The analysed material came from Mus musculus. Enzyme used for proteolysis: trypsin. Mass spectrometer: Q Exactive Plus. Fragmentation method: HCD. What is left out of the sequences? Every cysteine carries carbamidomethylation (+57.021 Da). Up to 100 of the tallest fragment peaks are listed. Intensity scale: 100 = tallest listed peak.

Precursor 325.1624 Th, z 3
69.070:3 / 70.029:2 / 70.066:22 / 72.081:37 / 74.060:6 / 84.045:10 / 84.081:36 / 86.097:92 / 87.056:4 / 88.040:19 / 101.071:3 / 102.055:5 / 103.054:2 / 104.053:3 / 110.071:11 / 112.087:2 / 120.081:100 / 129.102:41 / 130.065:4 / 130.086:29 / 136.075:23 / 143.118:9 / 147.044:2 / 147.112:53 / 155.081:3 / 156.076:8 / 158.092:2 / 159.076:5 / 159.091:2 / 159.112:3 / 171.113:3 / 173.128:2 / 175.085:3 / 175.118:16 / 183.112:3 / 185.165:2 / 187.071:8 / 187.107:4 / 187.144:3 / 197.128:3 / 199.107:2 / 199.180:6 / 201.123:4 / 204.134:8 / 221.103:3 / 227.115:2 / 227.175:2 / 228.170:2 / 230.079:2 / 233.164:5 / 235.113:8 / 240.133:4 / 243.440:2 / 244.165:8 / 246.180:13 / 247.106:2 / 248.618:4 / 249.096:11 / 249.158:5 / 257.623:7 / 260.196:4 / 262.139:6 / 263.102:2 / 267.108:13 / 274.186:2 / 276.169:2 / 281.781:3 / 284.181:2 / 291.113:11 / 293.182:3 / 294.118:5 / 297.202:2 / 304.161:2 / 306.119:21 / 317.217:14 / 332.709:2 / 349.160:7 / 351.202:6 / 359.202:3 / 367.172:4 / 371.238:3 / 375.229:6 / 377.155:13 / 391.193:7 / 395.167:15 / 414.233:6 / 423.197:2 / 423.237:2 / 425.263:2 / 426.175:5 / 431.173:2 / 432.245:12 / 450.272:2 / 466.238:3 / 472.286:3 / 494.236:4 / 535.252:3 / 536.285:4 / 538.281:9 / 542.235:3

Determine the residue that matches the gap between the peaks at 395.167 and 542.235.
The distance between the peaks is 147.068, which fits the residue mass of phenylalanine (F), 147.068.

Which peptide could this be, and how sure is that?
EHGAFDAVK - 99%

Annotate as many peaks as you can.
72.081: V immonium | 74.060: y1²⁺ | 84.045: E-H2O immonium | 84.081: K-NH3 immonium | 88.040: D immonium | 102.055: a1 | 110.071: H immonium | 120.081: F immonium | 129.102: y1-H2O | 130.086: y1-NH3 | 143.118: internal AV-CO | 147.112: y1 | 159.076: internal DA-CO | 159.112: y3²⁺ | 171.113: internal AV | 187.071: internal DA | 228.170: y2-H2O | 246.180: y2 | 249.096: b2-H2O | 263.102: internal FD | 267.108: b2 | 306.119: b3-H2O | 317.217: y3 | 367.172: a4 | 377.155: b4-H2O | 395.167: b4 | 414.233: y4-H2O | 432.245: y4 | 542.235: b5

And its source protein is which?
C-1-tetrahydrofolate synthase, cytoplasmic (Mthfd1, Q922D8), residues 776 to 784.

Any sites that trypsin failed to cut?
None present.

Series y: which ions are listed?
y1, y2, y3 and y4.